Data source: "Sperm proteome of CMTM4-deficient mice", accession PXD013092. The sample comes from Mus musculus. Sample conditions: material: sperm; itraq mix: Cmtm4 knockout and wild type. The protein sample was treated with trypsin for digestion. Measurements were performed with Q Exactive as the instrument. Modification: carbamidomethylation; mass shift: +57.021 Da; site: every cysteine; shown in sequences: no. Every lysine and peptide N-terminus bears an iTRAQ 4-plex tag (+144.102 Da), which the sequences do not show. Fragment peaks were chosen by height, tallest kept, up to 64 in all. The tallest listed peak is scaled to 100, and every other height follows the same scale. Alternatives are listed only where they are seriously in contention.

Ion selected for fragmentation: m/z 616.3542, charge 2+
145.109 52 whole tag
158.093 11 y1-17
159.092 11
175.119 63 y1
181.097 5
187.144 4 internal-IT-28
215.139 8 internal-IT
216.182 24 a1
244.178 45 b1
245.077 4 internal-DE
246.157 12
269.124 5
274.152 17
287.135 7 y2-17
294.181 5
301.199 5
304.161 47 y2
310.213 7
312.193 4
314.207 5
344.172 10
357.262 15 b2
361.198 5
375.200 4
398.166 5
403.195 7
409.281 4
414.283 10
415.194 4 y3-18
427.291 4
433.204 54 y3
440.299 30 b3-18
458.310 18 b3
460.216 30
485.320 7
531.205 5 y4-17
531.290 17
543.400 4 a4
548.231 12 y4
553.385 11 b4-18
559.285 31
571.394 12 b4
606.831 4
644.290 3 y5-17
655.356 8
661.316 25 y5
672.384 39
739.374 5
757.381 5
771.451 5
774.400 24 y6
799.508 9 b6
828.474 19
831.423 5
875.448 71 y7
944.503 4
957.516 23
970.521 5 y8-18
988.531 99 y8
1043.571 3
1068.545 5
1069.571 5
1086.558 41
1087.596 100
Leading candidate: VITLIDEER 0.99
Modified residues: only the fixed ones | Calculated monoisotopic mass: 1230.6942 Da | Protein match: Thioredoxin domain-containing protein 3 (Nme8, Q715T0) | Taxon: Mus musculus | Neutral mass: 1230.694 Da | Residues the ladder does not order: none